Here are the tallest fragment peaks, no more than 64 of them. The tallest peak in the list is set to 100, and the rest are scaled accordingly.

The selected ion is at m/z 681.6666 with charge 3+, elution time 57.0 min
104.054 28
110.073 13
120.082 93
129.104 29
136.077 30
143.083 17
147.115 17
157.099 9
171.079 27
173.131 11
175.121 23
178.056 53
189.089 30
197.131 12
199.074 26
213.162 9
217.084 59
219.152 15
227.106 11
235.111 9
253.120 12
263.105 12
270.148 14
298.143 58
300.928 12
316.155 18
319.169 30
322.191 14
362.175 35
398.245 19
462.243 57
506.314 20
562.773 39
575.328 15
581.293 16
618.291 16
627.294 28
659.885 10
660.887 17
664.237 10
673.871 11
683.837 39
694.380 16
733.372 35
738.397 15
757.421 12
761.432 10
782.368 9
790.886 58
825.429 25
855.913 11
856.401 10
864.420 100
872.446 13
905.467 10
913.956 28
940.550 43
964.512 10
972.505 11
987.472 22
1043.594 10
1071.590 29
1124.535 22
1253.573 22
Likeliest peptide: N(+0.98)TVFDVIEHDDNHALFR, 98%
Mods: deamidation on N1
Calculated monoisotopic mass: 2041.9494 Da
Error: +14.0 ppm
Cleavages seen: 13 of 16
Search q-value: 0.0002
Protein match: Aldose 1-epimerase family protein (KII88_06320, A0AB35FZJ9)
Organism: Leuconostoc gelidum
Residues the ladder does not order: N1-T2, N12-H13, A14-L15
Peak assignments: y(1) at 175.121, y(2) at 322.191, y(4) at 506.314, y(6) at 757.421, y(7) at 872.446, y(8) at 987.472, y(9) at 1124.535, y(9) 2+ at 562.773, y(10) at 1253.573, y(10) 2+ at 627.294, y(11) 2+ at 683.837, y(12) 2+ at 733.372, y(13) 2+ at 790.886, y(14) 2+ at 864.420, y(15) 2+ at 913.956, b(2) at 217.084, b(3) at 316.155, y(10)-H2O 2+ at 618.291, y(13)-NH3 2+ at 782.368, y(14)-NH3 2+ at 855.913, b(2)-H2O at 199.074, b(3)-H2O at 298.143, a(2) at 189.089, internal VI at 213.162, internal FD-CO at 235.111, internal FD at 263.105, internal VFD at 362.175, immonium H at 110.073, immonium F at 120.082

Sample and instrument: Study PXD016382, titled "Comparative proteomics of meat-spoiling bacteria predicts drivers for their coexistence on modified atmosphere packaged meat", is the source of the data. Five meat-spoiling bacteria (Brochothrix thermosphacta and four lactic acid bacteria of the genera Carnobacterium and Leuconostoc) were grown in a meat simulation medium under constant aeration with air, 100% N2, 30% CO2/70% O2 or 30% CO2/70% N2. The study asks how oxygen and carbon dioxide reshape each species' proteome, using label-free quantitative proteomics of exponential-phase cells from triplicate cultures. Sample conditions: material: bacterial cells; medium: meat simulation medium; time: exponential growth phase. For digestion, trypsin was used. Instrument: Q Exactive HF-X, HCD.